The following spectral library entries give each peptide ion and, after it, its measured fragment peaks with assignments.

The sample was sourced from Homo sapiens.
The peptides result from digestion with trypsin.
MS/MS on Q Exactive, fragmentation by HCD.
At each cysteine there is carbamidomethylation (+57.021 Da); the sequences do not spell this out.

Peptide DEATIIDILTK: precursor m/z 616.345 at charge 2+
(104.053 7)
(120.081 60)
(129.102 8) y1-H2O
(132.102 9)
(136.075 26)
(143.118 5)
(147.112 10) y1
(171.113 7)
(173.092 7) internal AT
(173.128 6)
(181.061 6)
(182.080 6)
(185.128 6)
(185.165 6)
(187.144 25) internal TI-CO
(197.128 14) internal TI-H2O
(201.123 21) internal ID-CO
(207.113 18)
(215.138 17) internal TI
(217.082 59) a2
(229.117 15) internal ID
(229.155 7)
(233.166 7)
(235.107 6)
(245.077 100) b2
(245.099 8)
(248.160 8) y2
(283.127 13)
(298.211 7)
(301.187 16)
(316.113 28) b3
(318.181 18)
(342.201 16) internal IID
(361.243 9) y3
(399.150 28) b4-H2O
(417.162 9) b4
(441.251 5)
(465.196 5)
(474.327 9) y4
(484.237 5)
(485.271 20)
(512.235 8) b5-H2O
(568.254 7)
(589.351 25) y5
(593.330 7)
(607.330 6) precursor-H2O²⁺
(614.439 8)
(618.271 18)
(651.389 6)
(652.381 7)
(657.357 7)
(664.359 18)
(665.371 5)
(702.438 84) y6
(703.454 27)
(704.440 5)
(725.384 5)
(726.343 7)
(803.433 6)
(815.521 48) y7
(827.465 6)
(916.570 45) y8
(950.495 6)
(987.614 48) y9
Posterior probability: 0.99

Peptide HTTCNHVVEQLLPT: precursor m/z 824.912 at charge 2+
(110.072 11) imm H
(120.083 3)
(133.044 3) imm C(cam)
(136.077 4)
(175.121 3)
(217.120 100) y2
(228.137 3)
(239.116 3) b2
(261.159 3)
(272.172 3)
(290.162 3)
(308.175 11)
(310.180 3)
(330.206 4) y3
(331.205 3)
(356.196 3)
(443.972 3)
(444.262 8)
(444.776 12)
(445.120 23)
(445.247 30)
(445.305 4)
(445.758 35)
(445.902 3)
(446.249 41)
(446.583 5)
(539.749 9) b9²⁺
(548.259 4)
(566.211 4)
(589.767 3)
(590.274 3)
(594.773 14) b10-H2O²⁺
(603.775 84) b10²⁺
(646.323 21) y11-H2O²⁺
(651.313 10) b11-H2O²⁺
(651.799 6) b11-NH3²⁺
(652.327 3)
(660.316 83) b11²⁺
(708.356 4) b12-NH3²⁺
(710.353 4)
(716.857 24) b12²⁺
(739.337 15)
(751.316 3)
(760.332 3)
(793.361 3)
(806.414 3)
(807.398 5)
(826.828 3)
(845.412 3)
(850.374 5) b7
(949.446 5) b8
(1031.478 4)
(1046.486 3)
(1078.475 4) b9
(1113.492 3)
(1130.516 11)
(1131.554 14)
(1132.597 3) y10-NH3
(1177.542 3)
(1180.625 4)
(1181.607 4)
(1187.679 4)
(1319.624 20) b11
(1432.716 33) b12
Posterior probability: 0.99

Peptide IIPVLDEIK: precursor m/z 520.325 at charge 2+
(102.055 4) imm E
(104.053 13)
(120.081 22)
(129.103 18) y1-H2O
(130.086 7) y1-NH3
(133.061 7)
(136.076 24)
(147.113 15) y1
(167.055 12)
(169.133 19)
(175.119 4)
(178.053 14)
(185.165 28)
(187.108 23)
(197.129 17)
(199.180 80) a2
(201.124 8)
(207.113 9)
(210.025 7)
(213.160 15)
(215.139 10)
(223.063 4)
(223.108 8)
(227.176 23) b2
(243.133 11)
(251.103 7)
(260.197 14) y2
(277.119 4)
(279.170 10)
(299.062 56)
(301.059 8)
(332.160 7)
(345.980 11)
(359.028 10)
(389.247 4)
(407.238 97) y7²⁺
(415.035 10)
(425.242 4) internal PVLD
(460.286 9)
(503.312 4)
(513.758 4)
(514.369 14)
(522.107 23)
(522.296 8)
(523.219 16)
(554.280 14) internal PVLDE
(578.276 7)
(613.441 18)
(617.351 35) y5
(629.742 4)
(659.808 15)
(667.366 4) internal PVLDEI
(683.357 4)
(712.507 11)
(716.422 14) y6
(753.390 8)
(799.535 9)
(805.411 4)
(809.447 19)
(813.470 100) y7
(823.423 7)
(824.432 35)
(825.432 46)
(908.505 8)
Posterior probability: 0.99

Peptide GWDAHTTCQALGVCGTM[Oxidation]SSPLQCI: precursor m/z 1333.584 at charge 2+
(138.055 14)
(168.066 11)
(186.076 4)
(204.086 21)
(272.069 14)
(274.092 8)
(289.096 2) internal CQ
(292.102 5)
(292.132 10) y2
(339.203 24) internal PLQ
(366.139 19)
(402.177 16) y3-H2O
(403.169 7) y3-NH3
(420.190 22) y3
(472.276 2)
(499.233 9) internal PLQC
(567.229 3) b5
(613.301 11) y5-NH3
(630.328 100) y5
(668.272 7) b6
(717.360 16) y6
(718.354 4)
(751.305 4) b7-H2O
(758.394 3)
(769.330 7) b7
(770.320 2) b14-H2O²⁺
(951.432 4) y8
(978.403 3)
(1007.465 3)
(1008.426 2)
(1011.404 2)
(1019.413 3)
(1029.433 12)
(1057.400 12) b9
(1110.459 4) b10-H2O
(1115.477 2) b21-NH3²⁺
(1124.979 2)
(1128.449 17) b10
(1132.020 3)
(1178.534 4)
(1179.518 3) b22-NH3²⁺
(1188.531 3)
(1200.526 7)
(1223.541 3) b11-H2O
(1241.538 34) b11
(1243.518 9)
(1269.521 21) y11
(1297.546 3)
(1298.549 9) b12
(1326.042 3)
(1369.620 3) a13
(1397.622 31) b13
(1425.602 10) y13
(1538.656 3)
(1541.661 3)
(1557.624 11)
(1614.661 3) b15
(1823.845 3)
(1972.859 3)
(2018.759 4)
(2019.759 6) b19-NH3
(2036.760 8)
(2038.798 4)
(2039.767 4)
Posterior probability: 0.99

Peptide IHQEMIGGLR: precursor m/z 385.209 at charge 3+
(107.533 3)
(111.485 3)
(120.081 7)
(129.066 4)
(129.102 4)
(136.076 5)
(137.469 3)
(157.906 3)
(167.054 4)
(169.253 4)
(175.071 15)
(175.119 20) y1
(177.102 20)
(188.940 3)
(199.180 5)
(203.066 4)
(215.136 4)
(225.041 4)
(239.095 5)
(239.898 4)
(244.075 4)
(244.165 4)
(251.149 4) b2
(298.141 5)
(312.707 5)
(322.186 21)
(364.025 4)
(379.206 5) b3
(387.270 6)
(389.147 3) internal QEM
(402.244 100) y4
(423.155 5)
(443.898 38)
(444.227 50)
(444.288 11)
(444.753 19)
(444.871 4)
(445.120 44)
(445.216 22)
(445.273 45)
(445.724 4)
(446.219 24)
(451.230 43)
(470.333 15)
(477.213 5)
(508.250 39) b4
(515.329 21) y5
(527.283 4)
(545.303 5)
(546.297 7)
(564.310 48)
(567.278 28)
(595.351 4)
(639.287 28) b5
(675.329 16)
Posterior probability: 0.98